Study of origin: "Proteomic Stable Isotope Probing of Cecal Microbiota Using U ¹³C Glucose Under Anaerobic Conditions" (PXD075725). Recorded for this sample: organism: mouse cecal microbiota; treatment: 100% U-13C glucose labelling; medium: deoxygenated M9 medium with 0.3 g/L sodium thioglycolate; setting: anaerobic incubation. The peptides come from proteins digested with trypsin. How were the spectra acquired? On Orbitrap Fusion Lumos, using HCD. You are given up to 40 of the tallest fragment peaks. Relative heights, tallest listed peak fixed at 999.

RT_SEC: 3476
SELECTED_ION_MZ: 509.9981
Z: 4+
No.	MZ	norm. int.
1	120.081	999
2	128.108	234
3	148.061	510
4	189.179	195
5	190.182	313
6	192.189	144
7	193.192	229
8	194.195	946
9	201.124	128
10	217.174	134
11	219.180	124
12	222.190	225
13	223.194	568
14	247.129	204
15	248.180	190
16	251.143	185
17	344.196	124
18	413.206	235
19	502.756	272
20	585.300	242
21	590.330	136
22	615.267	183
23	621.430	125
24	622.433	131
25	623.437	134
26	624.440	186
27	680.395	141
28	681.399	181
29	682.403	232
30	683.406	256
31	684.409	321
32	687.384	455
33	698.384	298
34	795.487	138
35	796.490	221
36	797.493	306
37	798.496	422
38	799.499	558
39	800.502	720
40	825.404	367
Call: VHC(+57.02)IITDIEMPIMDGHR, low
Identified fragments: y7^2+ at 413.206, y5 at 615.267, y7 at 825.404